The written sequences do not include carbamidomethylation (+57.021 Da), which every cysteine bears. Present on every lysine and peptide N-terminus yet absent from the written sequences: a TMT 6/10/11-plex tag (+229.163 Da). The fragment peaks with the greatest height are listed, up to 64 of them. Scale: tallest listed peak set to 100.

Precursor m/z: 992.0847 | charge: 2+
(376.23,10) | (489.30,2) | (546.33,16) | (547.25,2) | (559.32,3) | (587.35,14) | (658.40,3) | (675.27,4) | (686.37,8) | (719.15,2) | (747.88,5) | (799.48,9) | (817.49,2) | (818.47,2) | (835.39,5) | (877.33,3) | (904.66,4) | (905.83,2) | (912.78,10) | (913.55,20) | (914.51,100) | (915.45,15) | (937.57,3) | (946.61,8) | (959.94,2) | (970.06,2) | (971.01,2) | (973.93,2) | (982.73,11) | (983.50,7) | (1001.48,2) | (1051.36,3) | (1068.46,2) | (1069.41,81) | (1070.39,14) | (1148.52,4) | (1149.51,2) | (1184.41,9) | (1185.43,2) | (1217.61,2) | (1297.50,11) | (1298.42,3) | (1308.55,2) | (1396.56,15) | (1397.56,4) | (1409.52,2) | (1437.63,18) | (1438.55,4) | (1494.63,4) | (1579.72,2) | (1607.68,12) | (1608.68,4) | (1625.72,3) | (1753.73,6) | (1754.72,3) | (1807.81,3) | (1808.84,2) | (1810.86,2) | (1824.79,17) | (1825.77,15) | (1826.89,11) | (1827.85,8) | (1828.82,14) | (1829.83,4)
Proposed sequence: KVLDSFCEGLK
Certainty: confident
Next best: -
Precursor mass error: +3.5 ppm; Intensity explained: 71%; Bonds covered: 10 of 10; Organism: Bos taurus
Peak identities: 914.51 b4, 1069.41 y7, 1437.63 b8, 546.33 y3, 1396.56 y10, 915.45 b4 13C, 587.35 b1, 1070.39 y7 13C, 1607.68 b10, 1297.50 y9, 982.73 p-H2O++, 376.23 y1, 1184.41 y8, 799.48 b3, 686.37 b2, 835.39 y5, 747.88 b9++, 1397.56 y10 13C, 1148.52 b6, 1494.63 b9, 1438.55 b8 13C, 1608.68 b10 13C, 675.27 y4, 658.40 a2, 1298.42 y9 13C, 1051.36 y7-H2O, 559.32 a1, 1185.43 y8 13C, 1579.72 a10, 1001.48 b5, 1308.55 b7, 547.25 y3 13C, 489.30 y2, 1149.51 b6 13C

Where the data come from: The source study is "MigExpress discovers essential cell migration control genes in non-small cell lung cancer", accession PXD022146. The sample analysed here came from Homo sapiens. Recorded for this sample: material: cultured cells (cell lysate); medium: RPMI with 10% FBS. Cleavage enzyme: trypsin. How were the spectra acquired? On Orbitrap Fusion Lumos, using CID. Low-resolution MS/MS; allow 0.5 m/z on fragment masses.